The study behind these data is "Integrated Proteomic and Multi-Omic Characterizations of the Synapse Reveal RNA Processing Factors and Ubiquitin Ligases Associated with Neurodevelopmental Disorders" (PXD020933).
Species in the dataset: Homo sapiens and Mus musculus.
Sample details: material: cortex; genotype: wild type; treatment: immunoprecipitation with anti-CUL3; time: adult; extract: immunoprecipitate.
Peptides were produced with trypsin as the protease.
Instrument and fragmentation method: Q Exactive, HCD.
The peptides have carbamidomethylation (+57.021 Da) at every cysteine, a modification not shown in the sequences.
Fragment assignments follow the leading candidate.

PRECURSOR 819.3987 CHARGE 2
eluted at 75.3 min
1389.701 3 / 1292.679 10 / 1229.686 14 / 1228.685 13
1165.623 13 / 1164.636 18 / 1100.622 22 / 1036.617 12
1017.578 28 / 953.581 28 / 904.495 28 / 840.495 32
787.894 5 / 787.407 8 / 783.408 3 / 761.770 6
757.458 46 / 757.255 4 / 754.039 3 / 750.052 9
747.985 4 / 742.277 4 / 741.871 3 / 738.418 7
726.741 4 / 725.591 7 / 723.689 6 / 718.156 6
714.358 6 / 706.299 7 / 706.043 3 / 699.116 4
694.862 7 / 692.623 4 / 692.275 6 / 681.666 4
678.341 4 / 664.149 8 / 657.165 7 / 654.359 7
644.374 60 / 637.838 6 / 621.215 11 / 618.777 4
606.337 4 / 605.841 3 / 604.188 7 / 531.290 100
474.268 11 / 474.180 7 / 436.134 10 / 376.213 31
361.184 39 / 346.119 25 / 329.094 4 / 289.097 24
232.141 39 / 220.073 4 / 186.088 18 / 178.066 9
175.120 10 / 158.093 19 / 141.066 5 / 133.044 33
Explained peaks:
175.120,y1
232.141,y2
361.184,y3
474.268,y4
531.290,y5
644.374,y6
757.458,y7
904.495,y8
1017.578,y9
1292.679,y11
186.088,b2
346.119,b3
474.180,b4
621.215,b5
840.495,y8-CH4SO
953.581,y9-CH4SO
1100.622,y10-CH4SO
637.838,y11-H2O++
329.094,b3-NH3
604.188,b5-NH3
158.093,a2
289.097,int(CQ)
436.134,int(CQM[Oxidation])
133.044,Imm-C(cam)
Shortlist: {"NACQM[Oxidation]LM[Oxidation]ILGLEGR": "99%"}
Precursor mass error: +5.7 ppm | Share of listed intensity explained: 69% | Cleavages seen: 12 of 13 | Precursor neutral mass: 1636.783 Da | Order taken from the database: N1-A2